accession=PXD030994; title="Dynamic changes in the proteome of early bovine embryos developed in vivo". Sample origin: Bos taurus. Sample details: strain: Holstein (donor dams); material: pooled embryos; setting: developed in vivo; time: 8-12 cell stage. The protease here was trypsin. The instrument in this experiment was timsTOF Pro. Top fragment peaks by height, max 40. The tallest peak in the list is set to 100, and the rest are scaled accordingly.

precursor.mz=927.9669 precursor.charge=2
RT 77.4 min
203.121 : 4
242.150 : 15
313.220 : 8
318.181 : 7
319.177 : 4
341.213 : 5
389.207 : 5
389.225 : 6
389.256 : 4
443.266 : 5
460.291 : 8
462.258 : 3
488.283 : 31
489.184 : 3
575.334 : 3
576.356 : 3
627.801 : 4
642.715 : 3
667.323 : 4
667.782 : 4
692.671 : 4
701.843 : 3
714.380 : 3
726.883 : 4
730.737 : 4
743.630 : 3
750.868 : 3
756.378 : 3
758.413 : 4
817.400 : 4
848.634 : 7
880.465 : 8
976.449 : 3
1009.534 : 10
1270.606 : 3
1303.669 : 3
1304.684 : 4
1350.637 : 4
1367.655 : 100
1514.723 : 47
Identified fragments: y4 462.258, y9 1009.534, y11 1270.606, y12 1367.655, y13 1514.723, b3 242.150, b4 341.213, b5 488.283, y12-NH3 1350.637, a4 313.220, a5 460.291
Match: AGLVFPNM(ox)EAYAISLSR
Confidence: 90%
Modified residues: oxidation on M8
Calculated monoisotopic mass: 1853.9346 Da
Share of listed intensity explained: 66%
Bonds covered: 6 of 16
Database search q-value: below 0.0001
Organism: Bos taurus
Measured neutral mass: 1853.919 Da
Order not shown by the fragments: A1-L3, N7-M8, E9-I13, S14-R17